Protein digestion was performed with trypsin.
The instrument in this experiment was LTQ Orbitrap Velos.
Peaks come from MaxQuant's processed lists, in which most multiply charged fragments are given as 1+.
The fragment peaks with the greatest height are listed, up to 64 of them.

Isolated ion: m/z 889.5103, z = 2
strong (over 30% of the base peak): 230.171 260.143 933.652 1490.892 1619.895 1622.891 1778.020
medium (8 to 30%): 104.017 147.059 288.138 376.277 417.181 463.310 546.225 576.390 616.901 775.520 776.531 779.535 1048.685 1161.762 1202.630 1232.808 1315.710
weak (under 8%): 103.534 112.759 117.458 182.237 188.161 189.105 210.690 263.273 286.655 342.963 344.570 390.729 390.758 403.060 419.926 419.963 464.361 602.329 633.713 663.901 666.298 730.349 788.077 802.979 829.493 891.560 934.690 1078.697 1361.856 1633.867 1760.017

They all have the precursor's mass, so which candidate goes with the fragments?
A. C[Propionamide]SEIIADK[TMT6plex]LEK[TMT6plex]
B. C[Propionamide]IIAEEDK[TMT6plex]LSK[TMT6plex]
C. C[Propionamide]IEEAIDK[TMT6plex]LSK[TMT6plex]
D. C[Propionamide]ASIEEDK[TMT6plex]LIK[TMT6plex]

Final answer: C, C[Propionamide]IEEAIDK[TMT6plex]LSK[TMT6plex].

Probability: 0.99
Ion assignments: 147.059 [a1], 230.171 [intact tag], 260.143 [a2], 288.138 [b2], 376.277 [y1], 417.181 [b3], 463.310 [y2], 546.225 [b4], 576.390 [y3], 616.901 [y7^2], 730.349 [b6], 933.652 [y4], 1048.685 [y5], 1161.762 [y6], 1202.630 [b8], 1232.808 [y7], 1315.710 [b9], 1361.856 [y8], 1490.892 [y9], 1778.020 [prec]